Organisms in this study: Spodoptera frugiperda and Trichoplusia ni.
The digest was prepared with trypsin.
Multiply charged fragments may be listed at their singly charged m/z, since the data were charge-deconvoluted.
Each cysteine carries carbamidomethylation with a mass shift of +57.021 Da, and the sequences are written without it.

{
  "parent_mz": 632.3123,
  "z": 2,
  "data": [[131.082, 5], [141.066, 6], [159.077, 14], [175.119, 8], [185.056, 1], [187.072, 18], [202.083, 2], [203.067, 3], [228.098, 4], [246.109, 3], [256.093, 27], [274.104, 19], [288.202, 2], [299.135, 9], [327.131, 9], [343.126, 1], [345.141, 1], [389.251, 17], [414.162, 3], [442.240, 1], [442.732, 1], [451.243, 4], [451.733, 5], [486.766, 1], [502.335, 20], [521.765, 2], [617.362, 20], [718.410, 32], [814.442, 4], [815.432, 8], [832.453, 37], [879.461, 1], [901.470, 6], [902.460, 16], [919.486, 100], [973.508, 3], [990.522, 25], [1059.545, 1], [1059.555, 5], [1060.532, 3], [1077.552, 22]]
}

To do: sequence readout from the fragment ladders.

Precursor m/z 632.3123 at 2+ works out to 1262.610 Da neutral mass.

y series, reading in from the C-terminus, initial value water plus a proton (19.018):
y1 175.119: +156.101 = R
y2 288.202: +113.083 = L/I
y3 389.251: +101.049 = T
y4 502.335: +113.084 = L/I
y5 617.362: +115.027 = D
y6 718.410: +101.048 = T
y7 832.453: +114.043 = N
y8 919.486: +87.033 = S
y9 990.522: +71.036 = A
y10 1077.552: +87.030 = S
From the final y ion to the full peptide (MH+): 186.07 = a gap, perhaps W, or A + D, or E + G

b ladder (N-terminus first), start = proton (1.007):
b 187.072: +186.065 = a gap, perhaps W, or A + D, or E + G
b 274.104: +87.032 = S
b 345.141: +71.037 = A

Combined: [186.065]SASNTDLTLR. These steps give only the mass of each gap. L is written for L/I.

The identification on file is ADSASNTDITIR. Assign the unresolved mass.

186.065 = AD (calculated 186.064)
The peptide's calculated mass is 1262.610 Da.

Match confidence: 99%
Matched peaks: a2 at 159.077, y1 at 175.119, internal DS-H2O at 185.056, b2 at 187.072, internal SN at 202.083, internal DS at 203.067, a3 at 246.109, b3-H2O at 256.093, b3 at 274.104, y2 at 288.202, b4-H2O at 327.131, b4 at 345.141, y3 at 389.251, b5-H2O at 414.162, y8-H2O²⁺ at 451.243, y8-NH3²⁺ at 451.733, y4 at 502.335, y5 at 617.362, y6 at 718.410, y7-H2O at 814.442, y7-NH3 at 815.432, y7 at 832.453, y8-H2O at 901.470, y8-NH3 at 902.460, y8 at 919.486, y9 at 990.522, y10-H2O at 1059.545, y10-NH3 at 1060.532, y10 at 1077.552